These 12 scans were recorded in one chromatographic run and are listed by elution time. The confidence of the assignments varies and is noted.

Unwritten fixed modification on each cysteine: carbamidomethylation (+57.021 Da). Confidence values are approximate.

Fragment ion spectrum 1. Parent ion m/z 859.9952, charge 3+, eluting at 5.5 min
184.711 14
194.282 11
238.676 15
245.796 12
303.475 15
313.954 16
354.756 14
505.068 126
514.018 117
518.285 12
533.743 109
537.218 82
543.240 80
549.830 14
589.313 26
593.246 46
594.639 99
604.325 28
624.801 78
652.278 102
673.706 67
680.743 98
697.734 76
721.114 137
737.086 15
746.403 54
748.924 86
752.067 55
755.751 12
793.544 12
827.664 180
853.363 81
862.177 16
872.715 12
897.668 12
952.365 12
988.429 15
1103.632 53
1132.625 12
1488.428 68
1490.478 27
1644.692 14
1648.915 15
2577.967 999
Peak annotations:
mz,ion
589.313,y5
853.363,y7 +S(ph)P
2577.967,prec
Possible peptides:
1) (pyro)-QCLEDSDAGASNEYDSS(ph)PAAWNK | 0.50
2) (pyro)-QCLEDSDAGASNEY(ph)DSSPAAWNK | 0.05
3) none of these | 0.45
Same sequence; the site is what is uncertain.

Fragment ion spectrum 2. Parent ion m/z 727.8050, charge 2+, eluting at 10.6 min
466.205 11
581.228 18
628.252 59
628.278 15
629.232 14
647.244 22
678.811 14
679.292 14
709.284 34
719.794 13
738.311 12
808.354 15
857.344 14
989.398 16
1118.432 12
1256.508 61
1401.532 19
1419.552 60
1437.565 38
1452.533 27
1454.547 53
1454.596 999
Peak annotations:
mz,ion
647.244,y4
989.398,y7 +DQV
1118.432,y8 +E
628.252,y9++ +H
466.205,b4
581.228,b5 +D
709.284,b6 +Q
808.354,b7 +V
629.232,y4-H2O
857.344,y6-NH3
678.811,prec-H3PO4++
1454.596,prec
Possible peptides:
1) AQHEDQVEQY(ph)K | 0.90

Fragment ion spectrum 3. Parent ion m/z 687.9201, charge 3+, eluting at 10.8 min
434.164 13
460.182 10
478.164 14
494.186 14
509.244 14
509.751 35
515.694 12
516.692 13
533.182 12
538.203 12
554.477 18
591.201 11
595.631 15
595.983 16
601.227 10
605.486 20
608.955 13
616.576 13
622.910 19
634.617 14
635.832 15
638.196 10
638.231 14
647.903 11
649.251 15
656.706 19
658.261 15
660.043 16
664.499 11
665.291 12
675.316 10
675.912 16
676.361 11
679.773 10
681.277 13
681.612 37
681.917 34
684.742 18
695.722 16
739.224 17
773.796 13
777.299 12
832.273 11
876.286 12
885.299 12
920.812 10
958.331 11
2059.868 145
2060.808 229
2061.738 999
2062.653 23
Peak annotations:
mz,ion
516.692,y8++
638.196,y9++ +Y(ph)
695.722,y10++ +D
739.224,y11++ +S
515.694,b7++
958.331,b14++
876.286,y13-NH3++
885.299,b13-NH3++
681.917,prec-H2O+++
2061.738,prec
Possible peptides:
1) RHQYSDY(ph)DY(ph)HSSSEK | 0.70
2) RHQY(ph)SDYDY(ph)HSSSEK | 0.10
3) none of these | 0.20
Same sequence; the site is what is uncertain.

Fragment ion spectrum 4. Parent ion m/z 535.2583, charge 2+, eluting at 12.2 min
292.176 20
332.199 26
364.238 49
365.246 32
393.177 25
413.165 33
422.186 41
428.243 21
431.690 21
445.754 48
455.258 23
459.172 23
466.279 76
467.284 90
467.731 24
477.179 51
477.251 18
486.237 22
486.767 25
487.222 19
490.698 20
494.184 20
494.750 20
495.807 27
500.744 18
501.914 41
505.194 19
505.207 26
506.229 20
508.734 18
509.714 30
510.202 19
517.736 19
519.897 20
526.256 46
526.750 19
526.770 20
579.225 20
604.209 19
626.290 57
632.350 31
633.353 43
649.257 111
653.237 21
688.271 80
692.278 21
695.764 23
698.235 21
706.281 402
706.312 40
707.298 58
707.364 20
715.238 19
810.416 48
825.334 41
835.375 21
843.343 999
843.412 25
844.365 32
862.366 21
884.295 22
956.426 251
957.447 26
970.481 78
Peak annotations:
mz,ion
477.179,y3 +SY(ph)K
649.257,y5 +TA
706.281,y6 +G
843.343,y7 +H
956.426,y8 +I
364.238,b3 +IIH
459.172,y3-H2O
688.271,y6-H2O
825.334,y7-H2O
413.165,y7-H2O++
526.256,prec-H2O++
526.750,prec-NH3++
Possible peptides:
1) IIHGTASY(ph)K | 0.99

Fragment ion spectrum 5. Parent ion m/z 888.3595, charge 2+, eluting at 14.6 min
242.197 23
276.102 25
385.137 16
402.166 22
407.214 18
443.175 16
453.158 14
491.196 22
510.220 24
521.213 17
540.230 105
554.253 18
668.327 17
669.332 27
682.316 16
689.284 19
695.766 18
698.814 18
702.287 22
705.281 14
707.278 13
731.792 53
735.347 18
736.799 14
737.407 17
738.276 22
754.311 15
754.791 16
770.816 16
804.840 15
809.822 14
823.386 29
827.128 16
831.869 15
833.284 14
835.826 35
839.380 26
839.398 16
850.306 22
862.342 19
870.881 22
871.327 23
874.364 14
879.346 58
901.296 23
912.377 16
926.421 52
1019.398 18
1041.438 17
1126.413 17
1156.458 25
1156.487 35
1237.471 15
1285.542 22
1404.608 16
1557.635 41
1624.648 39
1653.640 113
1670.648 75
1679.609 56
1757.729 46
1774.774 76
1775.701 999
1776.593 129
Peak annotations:
mz,ion
443.175,y4
540.230,y5 +P
668.327,y6 +K
839.398,y8 +GN
926.421,y9 +S
1041.438,y10 +D
1156.487,y11 +D
1285.542,y12 +E
1557.635,y15 +GSQ
276.102,b3 +SMG
491.196,b5 +SQ
754.311,b15++
1670.648,b16 +Y
835.826,b16++
770.816,y15-NH3++
1653.640,b16-NH3
879.346,prec-H2O++
1775.701,prec
402.166,internal GSQE
Possible peptides:
1) SMGSQEDDSGNKPSSYS | 0.99

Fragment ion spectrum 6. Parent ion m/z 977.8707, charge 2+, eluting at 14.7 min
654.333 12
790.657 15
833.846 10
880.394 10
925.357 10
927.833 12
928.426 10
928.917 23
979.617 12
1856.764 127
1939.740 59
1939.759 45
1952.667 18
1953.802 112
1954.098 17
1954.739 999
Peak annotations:
mz,ion
1954.739,prec
Possible peptides:
1) S(ph)KGDSDISDEEAAQQS(ph)K | 0.20
2) SKGDS(ph)DISDEEAAQQS(ph)K | 0.10
3) S(ph)KGDSDIS(ph)DEEAAQQSK | 0.10
4) SKGDSDIS(ph)DEEAAQQS(ph)K | 0.05
5) none of these | 0.55
Same sequence; the site is what is uncertain.

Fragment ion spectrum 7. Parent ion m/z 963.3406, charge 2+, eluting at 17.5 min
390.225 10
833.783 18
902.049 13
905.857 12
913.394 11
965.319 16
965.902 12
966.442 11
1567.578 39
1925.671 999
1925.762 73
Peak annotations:
mz,ion
1567.578,y11
1925.671,prec
Possible peptides:
1) DQDMDEDY(ph)NREMER | 0.60
2) none of these | 0.40

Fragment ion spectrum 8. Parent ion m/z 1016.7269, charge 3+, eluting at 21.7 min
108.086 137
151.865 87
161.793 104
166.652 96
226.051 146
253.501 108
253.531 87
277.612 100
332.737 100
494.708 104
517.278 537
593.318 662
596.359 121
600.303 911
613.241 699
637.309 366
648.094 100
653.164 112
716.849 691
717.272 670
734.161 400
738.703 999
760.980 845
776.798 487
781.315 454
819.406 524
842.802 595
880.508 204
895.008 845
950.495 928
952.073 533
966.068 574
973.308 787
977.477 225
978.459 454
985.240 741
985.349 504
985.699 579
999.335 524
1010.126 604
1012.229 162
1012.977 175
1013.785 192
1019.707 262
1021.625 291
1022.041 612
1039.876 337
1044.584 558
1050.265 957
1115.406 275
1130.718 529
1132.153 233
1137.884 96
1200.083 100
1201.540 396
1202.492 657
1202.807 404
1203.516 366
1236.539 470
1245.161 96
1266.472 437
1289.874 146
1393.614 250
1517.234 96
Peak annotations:
mz,ion
517.278,y5
819.406,y8 +SSQ
977.477,y10 +GT
842.802,b17++
1115.406,b22++
1266.472,b25++ +SSQ
Possible peptides:
1) S(ph)EAAAPHTDAGGGLS(ph)SDEEEGTSSQAEAAR | 0.20
2) S(ph)EAAAPHTDAGGGLSS(ph)DEEEGTSSQAEAAR | 0.20
3) S(ph)EAAAPHT(ph)DAGGGLSSDEEEGTSSQAEAAR | 0.15
4) none of these | 0.45
Same sequence; the site is what is uncertain.

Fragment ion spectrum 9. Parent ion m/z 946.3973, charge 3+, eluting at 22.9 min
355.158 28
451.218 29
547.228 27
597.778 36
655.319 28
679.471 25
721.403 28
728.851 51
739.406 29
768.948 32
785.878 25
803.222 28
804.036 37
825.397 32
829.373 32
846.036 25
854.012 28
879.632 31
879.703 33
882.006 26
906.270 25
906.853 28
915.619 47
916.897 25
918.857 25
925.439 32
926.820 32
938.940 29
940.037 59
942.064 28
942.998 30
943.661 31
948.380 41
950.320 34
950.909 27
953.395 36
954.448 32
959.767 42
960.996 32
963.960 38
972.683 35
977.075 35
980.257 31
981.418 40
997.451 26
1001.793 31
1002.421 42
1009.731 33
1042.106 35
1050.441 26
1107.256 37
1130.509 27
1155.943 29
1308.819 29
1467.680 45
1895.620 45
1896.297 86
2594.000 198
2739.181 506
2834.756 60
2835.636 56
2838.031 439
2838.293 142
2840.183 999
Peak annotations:
mz,ion
925.439,y9
953.395,y18++
1155.943,b21++
2594.000,b24 +PAD
355.158,b3-H2O
948.380,b17-NH3++
Possible peptides:
1) DKEDSDELEEGRGGVS(ph)EGEPDPADPK | 0.60
2) none of these | 0.40

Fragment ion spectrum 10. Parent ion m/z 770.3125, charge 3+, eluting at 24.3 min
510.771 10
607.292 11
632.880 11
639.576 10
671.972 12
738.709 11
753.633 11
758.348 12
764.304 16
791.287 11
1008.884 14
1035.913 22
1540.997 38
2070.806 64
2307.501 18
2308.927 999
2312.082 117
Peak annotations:
mz,ion
2070.806,y16
1035.913,y16++
764.304,prec-H2O+++
2308.927,prec
Possible peptides:
1) THSEEKPY(ph)TCEECGNIFK | 0.50
2) none of these | 0.50

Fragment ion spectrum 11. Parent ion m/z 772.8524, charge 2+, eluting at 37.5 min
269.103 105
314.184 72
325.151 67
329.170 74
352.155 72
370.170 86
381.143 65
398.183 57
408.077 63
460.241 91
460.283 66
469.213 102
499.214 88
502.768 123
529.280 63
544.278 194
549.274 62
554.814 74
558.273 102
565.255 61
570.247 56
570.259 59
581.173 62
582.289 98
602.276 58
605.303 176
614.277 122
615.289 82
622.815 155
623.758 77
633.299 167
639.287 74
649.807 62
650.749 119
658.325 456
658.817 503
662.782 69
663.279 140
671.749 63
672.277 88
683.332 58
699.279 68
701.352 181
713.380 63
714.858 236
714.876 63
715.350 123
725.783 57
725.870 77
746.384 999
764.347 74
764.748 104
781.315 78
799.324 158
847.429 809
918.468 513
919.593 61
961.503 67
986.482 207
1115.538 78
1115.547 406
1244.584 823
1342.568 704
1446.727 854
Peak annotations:
mz,ion
460.241,y4
799.324,y7 +TAS(ph)
633.299,b5
746.384,b6 +L
847.429,b7 +T
918.468,b8 +A
1342.568,b11 +S(ph)QE
701.352,y7-H3PO4
781.315,y7-H2O
961.503,y9-H3PO4
615.289,b5-H2O
1115.547,b10-H3PO4
558.273,b10-H3PO4++
1244.584,b11-H3PO4
662.782,b11-H2O++
663.279,b11-NH3++
605.303,a5
764.347,prec-NH3++
Possible peptides:
1) RAEEFLTAS(ph)QEAL | 0.99

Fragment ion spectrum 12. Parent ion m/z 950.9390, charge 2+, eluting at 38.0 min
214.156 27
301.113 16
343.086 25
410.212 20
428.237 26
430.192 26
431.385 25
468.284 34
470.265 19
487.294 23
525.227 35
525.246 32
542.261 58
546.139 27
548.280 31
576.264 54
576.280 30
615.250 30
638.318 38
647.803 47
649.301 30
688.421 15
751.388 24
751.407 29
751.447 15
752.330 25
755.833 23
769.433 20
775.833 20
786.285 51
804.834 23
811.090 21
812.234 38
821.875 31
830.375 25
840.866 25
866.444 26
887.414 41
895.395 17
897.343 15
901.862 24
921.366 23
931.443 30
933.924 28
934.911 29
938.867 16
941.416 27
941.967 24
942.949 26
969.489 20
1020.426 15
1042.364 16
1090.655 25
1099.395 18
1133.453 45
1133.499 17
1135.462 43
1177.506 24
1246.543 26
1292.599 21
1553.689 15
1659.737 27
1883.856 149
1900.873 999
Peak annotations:
mz,ion
576.264,y5
1133.453,y9
1246.543,y10 +L
1659.737,y14
830.375,y14++
542.261,b5
969.489,b9
430.192,y4-NH3
615.250,y10-NH3++
410.212,b4-NH3
525.227,b5-NH3
638.318,b6-NH3
751.407,b7-NH3
214.156,a2
1900.873,prec
Possible peptides:
1) QLGQDLLNSY(ph)IENEGK | 0.80
2) QLGQDLLNS(ph)YIENEGK | 0.05
Same sequence; the site is what is uncertain.

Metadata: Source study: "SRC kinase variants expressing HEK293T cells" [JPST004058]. The sample was prepared from Homo sapiens. Recorded for this sample: strain: HEK293T; material: cell lysate; extract: TiO2 phosphopeptide enrichment. The proteins had been digested by trypsin.